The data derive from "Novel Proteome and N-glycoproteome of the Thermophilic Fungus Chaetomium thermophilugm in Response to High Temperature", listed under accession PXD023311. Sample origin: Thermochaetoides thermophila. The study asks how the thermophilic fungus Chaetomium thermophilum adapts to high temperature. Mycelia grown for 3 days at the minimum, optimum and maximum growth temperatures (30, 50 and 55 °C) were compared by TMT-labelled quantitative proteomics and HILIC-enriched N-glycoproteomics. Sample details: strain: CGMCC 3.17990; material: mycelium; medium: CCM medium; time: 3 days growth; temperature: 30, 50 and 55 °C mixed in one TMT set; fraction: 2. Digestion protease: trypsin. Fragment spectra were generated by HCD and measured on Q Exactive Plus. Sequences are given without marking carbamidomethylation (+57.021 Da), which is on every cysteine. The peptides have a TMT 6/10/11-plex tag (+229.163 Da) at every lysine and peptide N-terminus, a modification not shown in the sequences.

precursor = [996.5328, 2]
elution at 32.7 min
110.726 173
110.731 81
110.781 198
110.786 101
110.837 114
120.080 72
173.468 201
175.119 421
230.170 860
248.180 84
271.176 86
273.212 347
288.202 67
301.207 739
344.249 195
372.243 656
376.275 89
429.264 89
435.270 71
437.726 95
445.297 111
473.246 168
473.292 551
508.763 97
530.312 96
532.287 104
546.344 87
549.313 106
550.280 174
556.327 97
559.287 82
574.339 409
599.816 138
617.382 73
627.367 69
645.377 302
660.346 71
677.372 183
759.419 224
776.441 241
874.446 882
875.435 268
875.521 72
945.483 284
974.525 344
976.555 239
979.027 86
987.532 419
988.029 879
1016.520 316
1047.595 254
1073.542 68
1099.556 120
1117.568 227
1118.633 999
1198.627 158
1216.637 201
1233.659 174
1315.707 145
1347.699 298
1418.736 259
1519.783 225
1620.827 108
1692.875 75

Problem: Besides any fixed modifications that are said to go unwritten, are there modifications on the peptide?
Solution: No, none.

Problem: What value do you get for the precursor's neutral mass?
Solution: 1991.051 Da, found by subtracting 1.00728 from the m/z and multiplying the difference by 2.

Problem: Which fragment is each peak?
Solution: y(1)+ 175.12, y(2)+ 288.20, y(3)+ 435.27, y(4)+ 549.31, y(5)+ 677.37, y(6)+ 776.44, y(8)+ 976.56, y(9)+ 1047.60, y(10)+ 1118.63, y(11)+ 1233.66, y(12)+ 1347.70, y(13)+ 1418.74, y(14)+ 1519.78, y(15)+ 1620.83, b(1)+ 301.21, b(2)+ 372.24, b(3)+ 473.29, b(4)+ 574.34, b(5)+ 645.38, b(6)+ 759.42, b(7)+ 874.45, b(8)+ 945.48, b(9)+ 1016.52, b(10)+ 1117.57, b(11)+ 1216.64, b(12)+ 1315.71, y(2)-NH3+ 271.18, y(4)-NH3+ 532.29, y(5)-NH3+ 660.35, b(4)-H2O+ 556.33, b(5)-H2O+ 627.37, b(10)-H2O+ 1099.56, b(11)-H2O+ 1198.63, a(1)+ 273.21, a(2)+ 344.25, a(3)+ 445.30, a(4)+ 546.34, a(5)+ 617.38, p-H2O++ 987.53, p-NH3++ 988.03, immonium F 120.08, tag ion 230.17

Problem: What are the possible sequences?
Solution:
1. AATTANDAATVVQNFLR	99%